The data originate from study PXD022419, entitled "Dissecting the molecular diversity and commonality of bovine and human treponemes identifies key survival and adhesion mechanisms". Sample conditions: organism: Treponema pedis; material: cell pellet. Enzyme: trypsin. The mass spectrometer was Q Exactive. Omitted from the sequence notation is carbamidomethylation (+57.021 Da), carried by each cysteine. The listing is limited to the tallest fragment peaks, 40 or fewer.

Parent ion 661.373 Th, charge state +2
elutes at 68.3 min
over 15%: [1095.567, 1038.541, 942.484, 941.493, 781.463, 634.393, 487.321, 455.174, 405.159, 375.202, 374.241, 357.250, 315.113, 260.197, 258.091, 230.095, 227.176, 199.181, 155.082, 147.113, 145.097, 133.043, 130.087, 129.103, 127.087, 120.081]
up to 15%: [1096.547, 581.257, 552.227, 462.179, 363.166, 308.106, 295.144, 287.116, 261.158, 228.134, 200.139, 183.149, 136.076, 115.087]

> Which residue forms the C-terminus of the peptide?
K (lysine).

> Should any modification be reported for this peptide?
No, nothing to report.

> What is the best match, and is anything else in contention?
LLGPCFFLNLK - 0.99

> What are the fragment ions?
120.08 -> immonium F; 127.09 -> GP-CO internal; 129.10 -> y_1-H2O; 130.09 -> y_1-NH3; 133.04 -> immonium C(cam); 147.11 -> y_1; 155.08 -> GP internal; 199.18 -> a_2; 200.14 -> LN-CO internal; 227.18 -> b_2; 228.13 -> LN internal; 230.10 -> PC-CO internal; 258.09 -> PC internal; 260.20 -> y_2; 261.16 -> FL internal; 295.14 -> FF internal; 308.11 -> CF internal; 315.11 -> GPC internal; 374.24 -> y_3; 375.20 -> FLN internal; 405.16 -> PCF internal; 455.17 -> CFF internal; 462.18 -> GPCF internal; 487.32 -> y_4; 552.23 -> PCFF internal; 634.39 -> y_5; 781.46 -> y_6; 941.49 -> y_7; 1038.54 -> y_8; 1095.57 -> y_9

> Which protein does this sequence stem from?
Band 7 domain-containing protein (TPE_1051, S5ZLU0, Treponema pedis), residues 20 to 30.

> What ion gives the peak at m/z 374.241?
The peak at m/z 374.241 is the ion y_3, which here means the last 3 residues (NLK), charge 1+.

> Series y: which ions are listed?
y1, y2, y3, y4, y5, y6, y7, y8 and y9.